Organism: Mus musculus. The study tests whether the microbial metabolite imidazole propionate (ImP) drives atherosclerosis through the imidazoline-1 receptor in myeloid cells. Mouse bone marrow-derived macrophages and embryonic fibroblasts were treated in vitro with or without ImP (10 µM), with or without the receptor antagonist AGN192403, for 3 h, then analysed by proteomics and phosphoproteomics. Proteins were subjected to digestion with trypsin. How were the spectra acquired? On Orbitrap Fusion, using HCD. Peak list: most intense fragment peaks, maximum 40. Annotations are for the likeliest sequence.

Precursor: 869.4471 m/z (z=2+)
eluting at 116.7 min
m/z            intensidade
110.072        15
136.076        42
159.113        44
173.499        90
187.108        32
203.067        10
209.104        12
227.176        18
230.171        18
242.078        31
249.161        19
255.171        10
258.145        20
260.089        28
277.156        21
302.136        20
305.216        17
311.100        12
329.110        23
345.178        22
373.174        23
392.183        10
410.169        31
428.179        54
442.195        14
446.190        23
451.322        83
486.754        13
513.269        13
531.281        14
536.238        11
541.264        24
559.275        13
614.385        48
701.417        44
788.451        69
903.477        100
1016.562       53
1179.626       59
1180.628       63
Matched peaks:
y1 +K[+304.2071] 451.322
y2 +Y 614.385
y3 +S 701.417
y4 +S 788.451
y5 +D 903.477
y6 +L 1016.562
y7 +Y 1179.626
b2 +SV 187.108
b3 +D 302.136
b5 +SG 446.190
b6 +I 559.275
b5-H2O 428.179
b6-H2O 541.264
a2 159.113
a6 531.281
int(DS) 203.067
int(DSG-H2O) 242.078
int(IY-CO) 249.161
int(SGI) 258.145
int(DSG) 260.089
int(IY) 277.156
int(DSGI) 373.174
int(YLD) 392.183
immonium Y 136.076
intact tag 305.216
y7 M+1 1180.628
Possible sequences:
- SVDSGIYLDSSYK[+304.2071] (99%)
Mods: a TMTpro tag on K13 | Theoretical neutral mass: 1736.8793 Da | Precursor error: +0.2 ppm | Explained intensity: 76% | Cleavages seen: 10 of 12 | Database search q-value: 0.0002 | Species: Mus musculus